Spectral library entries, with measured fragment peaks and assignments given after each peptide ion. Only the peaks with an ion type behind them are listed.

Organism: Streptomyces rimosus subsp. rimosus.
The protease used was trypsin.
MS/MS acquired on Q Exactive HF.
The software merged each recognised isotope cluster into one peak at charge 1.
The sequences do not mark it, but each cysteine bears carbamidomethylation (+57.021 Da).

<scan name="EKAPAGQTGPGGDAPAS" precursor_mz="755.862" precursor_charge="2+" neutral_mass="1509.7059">
<masses>106.048 159.076 177.087 240.135 256.130 274.140 311.170 327.131 329.182 354.177 671.302 728.323 829.368 1166.532 1219.553 1237.587</masses>
<heights>43 29 29 173 151 999 56 59 94 59 64 61 37 109 219 210</heights>
<ion>"y1" "y2-H2O" "y2" "b2-H2O" "y3-H2O" "y3" "b3-H2O" "internal-PGGD" "b3" "internal-PAGQ" "y8" "y9" "y10" "b13" "b14-H2O" "b14"</ion>
</scan>
Certainty: confident

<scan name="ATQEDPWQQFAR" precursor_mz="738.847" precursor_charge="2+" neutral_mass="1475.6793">
<masses>112.088 120.081 145.098 155.082 158.093 159.092 173.092 175.119 185.092 212.103 213.087 230.114 240.098 246.157 258.109 283.140 301.155 355.126 359.156 373.136 393.225 412.197 430.193 504.259 521.286 527.212 540.256 545.223 632.318 649.343 835.426 915.452 932.476 1047.502 1158.533 1176.548 1286.592 1304.600</masses>
<heights>20 37 58 102 28 18 47 139 25 36 42 69 45 46 50 121 17 55 17 58 68 38 24 13 104 18 13 14 35 108 72 29 999 178 15 183 86 32</heights>
<ion>"Imm-R-NH3" "Imm-F" "a2" "b2-H2O" "y1-NH3" "Imm-W" "b2" "y1" "internal-DP-CO" "internal-TQ-H2O" "internal-DP" "internal-TQ" "internal-QE-H2O" "y2" "internal-QE" "b3-H2O" "b3" "internal-QED-H2O" "internal-TQE" "internal-QED" "y3" "internal-PWQ" "b4" "y4-NH3" "y4" "b5-H2O" "internal-PWQQ" "b5" "y5-NH3" "y5" "y6" "y7-NH3" "y7" "y8" "y9-H2O" "y9" "y10-H2O" "y10"</ion>
</scan>
Certainty: confident

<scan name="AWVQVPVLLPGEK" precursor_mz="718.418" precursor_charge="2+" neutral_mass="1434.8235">
<masses>101.072 102.056 129.103 147.113 155.082 159.092 169.134 183.150 197.129 199.181 200.140 211.145 213.160 227.176 228.135 230.130 258.125 268.166 284.126 310.213 327.205 333.178 357.193 412.220 414.214 423.298 430.232 485.252 543.318 584.325 656.404 852.522 951.598 1062.626 1079.654 1178.716</masses>
<heights>73 87 128 54 39 113 147 66 153 56 67 50 32 50 349 184 906 43 78 239 63 45 227 51 64 108 999 107 140 49 76 865 133 43 39 44</heights>
<ion>"Imm-Q" "Imm-E" "y1-H2O" "y1" "internal-PG" "Imm-W" "internal-VP-CO" "internal-LP-CO" "internal-VP" "internal-LL-CO" "internal-VQ-CO" "internal-LP" "internal-VL" "internal-LL" "internal-VQ" "a2" "b2" "internal-LPG" "internal-PGE" "internal-PVL" "internal-VQV" "y3" "b3" "y4-H2O" "internal-WVQ" "internal-PVLL" "y4" "b4" "y5" "b5" "y6" "y8" "y9" "y10-NH3" "y10" "y11"</ion>
</scan>
Certainty: confident

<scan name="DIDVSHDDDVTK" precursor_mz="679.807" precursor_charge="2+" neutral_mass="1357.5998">
<masses>101.108 110.072 129.103 130.087 147.113 187.108 197.104 201.124 215.103 225.099 229.119 230.151 248.161 284.126 302.135 326.136 340.127 344.146 346.091 347.230 439.198 443.216 462.258 483.148 530.247 577.287 692.311 782.335 811.357 829.371 897.360 898.388 916.403 984.399 994.371 1012.389 1015.472 1083.466 1111.463 1112.484 1130.500 1194.493 1212.503 1243.581</masses>
<heights>19 239 214 173 291 135 16 999 52 63 381 63 309 21 40 25 21 694 24 114 18 49 83 77 23 88 188 36 20 257 53 74 799 30 29 301 260 33 167 33 511 46 20 59</heights>
<ion>"Imm-K" "Imm-H" "y1-H2O" "y1-NH3" "y1" "internal-VS" "internal-SH-CO" "a2" "internal-DV" "internal-SH" "b2" "y2-H2O" "y2" "internal-DVS-H2O" "internal-DVS" "b3-H2O" "internal-SHD" "b3" "internal-DDD" "y3" "internal-DVSH" "b4" "y4" "internal-HDDD" "b5" "y5" "y6" "b7" "y7-H2O" "y7" "b8" "y8-H2O" "y8" "a9" "b9-H2O" "b9" "y9" "a10" "b10" "y10-H2O" "y10" "b11-H2O" "b11" "y11"</ion>
</scan>
Certainty: confident

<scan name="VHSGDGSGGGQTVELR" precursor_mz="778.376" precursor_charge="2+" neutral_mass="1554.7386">
<masses>110.070 175.120 209.141 225.099 237.135 288.204 306.155 324.168 397.147 417.243 496.215 516.311 553.241 617.357 719.836 859.459 916.485 1003.514 1060.543 1175.559 1215.556 1232.591 1268.551 1301.599 1319.621 1456.681</masses>
<heights>160 125 160 63 649 127 22 126 31 23 28 15 11 21 120 30 82 33 269 50 15 262 30 135 999 522</heights>
<ion>"Imm-H" "y1" "a2" "internal-HS" "b2" "y2" "b3-H2O" "b3" "internal-HSGD" "y3" "b5" "y4" "b6" "y5" "y15-H2O++" "y8" "y9" "y10" "y11" "y12" "y13-NH3" "y13" "b14" "y14-H2O" "y14" "y15"</ion>
</scan>
Certainty: confident